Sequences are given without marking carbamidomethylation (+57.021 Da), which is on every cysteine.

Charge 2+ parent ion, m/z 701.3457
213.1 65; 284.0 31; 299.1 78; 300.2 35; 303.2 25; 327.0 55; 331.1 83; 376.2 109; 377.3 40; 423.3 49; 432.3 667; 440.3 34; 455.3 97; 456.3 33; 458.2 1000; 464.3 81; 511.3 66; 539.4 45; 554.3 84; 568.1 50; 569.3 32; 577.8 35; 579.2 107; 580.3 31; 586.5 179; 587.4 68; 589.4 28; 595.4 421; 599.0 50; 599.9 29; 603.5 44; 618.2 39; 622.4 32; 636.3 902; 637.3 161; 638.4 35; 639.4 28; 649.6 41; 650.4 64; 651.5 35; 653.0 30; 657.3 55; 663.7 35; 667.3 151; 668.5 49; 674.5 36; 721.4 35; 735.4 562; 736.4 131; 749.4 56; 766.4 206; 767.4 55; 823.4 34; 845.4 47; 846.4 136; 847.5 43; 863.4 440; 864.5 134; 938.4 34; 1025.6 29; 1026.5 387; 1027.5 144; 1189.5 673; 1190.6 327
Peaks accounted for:
* 464.3 = y4+
* 579.2 = y5+ +D
* 636.3 = y6+ +G
* 735.4 = y7+ +V
* 863.4 = y8+ +Q
* 432.3 = y8++
* 1026.5 = y9+ +Y
* 1189.5 = y10+ +Y
* 595.4 = y10++
* 213.1 = b2+ +LV
* 376.2 = b3+ +Y
* 539.4 = b4+ +Y
* 667.3 = b5+ +Q
* 766.4 = b6+ +V
* 823.4 = b7+ +G
* 938.4 = b8+ +D
* 1025.6 = b9+ +S
* 618.2 = y6-H2O+
* 845.4 = y8-H2O+
* 846.4 = y8-NH3+
* 586.5 = y10-H2O++
* 650.4 = b5-NH3+
* 749.4 = b6-NH3+
* 511.3 = a4+
* 580.3 = y5+ iso1
* 637.3 = y6+ iso1
* 651.5 = b5-NH3+ iso1
* 736.4 = y7+ iso1
* 767.4 = b6+ iso1
* 847.5 = y8-NH3+ iso1
* 864.5 = y8+ iso1
* 1027.5 = y9+ iso1
* 1190.6 = y10+ iso1
Rank 1: LVYYQVGDSTEK
ID confidence: high
Mods: none | Molecular formula: C63H96N14O22 | Monoisotopic mass: 1400.6824 Da | Mass error: -3.9 ppm | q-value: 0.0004 | From protein: DUF1410 domain-containing protein (mhp446, Q600K9) | Position in protein: 1844-1855 | Taxon: Mesomycoplasma hyopneumoniae | Neutral mass: 1400.677 Da

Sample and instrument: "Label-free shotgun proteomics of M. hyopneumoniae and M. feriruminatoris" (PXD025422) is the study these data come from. Organisms in this study: Mesomycoplasma hyopneumoniae 232 and Mycoplasma feriruminatoris. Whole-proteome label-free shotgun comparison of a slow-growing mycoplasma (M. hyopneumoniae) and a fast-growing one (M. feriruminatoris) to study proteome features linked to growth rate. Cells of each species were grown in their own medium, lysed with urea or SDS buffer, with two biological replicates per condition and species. Sample details: strain: 232; material: cells; medium: Hayflick medium without glucose with 0.5% sodium pyruvate; time: 48 h growth. enzyme=trypsin. Spectra from LTQ Orbitrap Velos, fragmentation method CID. MS2 resolution: low (0.5 m/z tolerance).